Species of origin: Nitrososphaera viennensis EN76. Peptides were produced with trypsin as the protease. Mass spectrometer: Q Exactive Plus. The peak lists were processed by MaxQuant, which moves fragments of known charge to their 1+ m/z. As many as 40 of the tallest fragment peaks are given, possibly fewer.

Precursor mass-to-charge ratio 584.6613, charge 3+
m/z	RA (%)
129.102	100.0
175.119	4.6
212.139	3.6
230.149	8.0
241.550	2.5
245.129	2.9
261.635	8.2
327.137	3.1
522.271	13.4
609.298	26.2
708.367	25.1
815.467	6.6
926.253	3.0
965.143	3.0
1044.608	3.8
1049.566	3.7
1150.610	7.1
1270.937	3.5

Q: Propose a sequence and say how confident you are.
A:
1. TKPFKTEVLVSPSYR	98%

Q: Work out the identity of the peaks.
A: {"175.119": "y(1)", "522.271": "y(4)", "261.635": "y(4)++", "609.298": "y(5)", "708.367": "y(6)", "1049.566": "y(9)", "1150.610": "y(10)", "230.149": "b(2)", "1044.608": "b(9)", "212.139": "b(2)-H2O", "245.129": "internal PF"}

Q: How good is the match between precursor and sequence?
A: We calculate m/z 584.6612, so the error is +0.2 ppm.

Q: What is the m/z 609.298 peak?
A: The signal at m/z 609.298 corresponds to y(5), namely the last 5 residues (SPSYR), charge 1+.

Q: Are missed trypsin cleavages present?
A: 1, on the C-terminal side of K5.

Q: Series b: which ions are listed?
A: b2 and b9.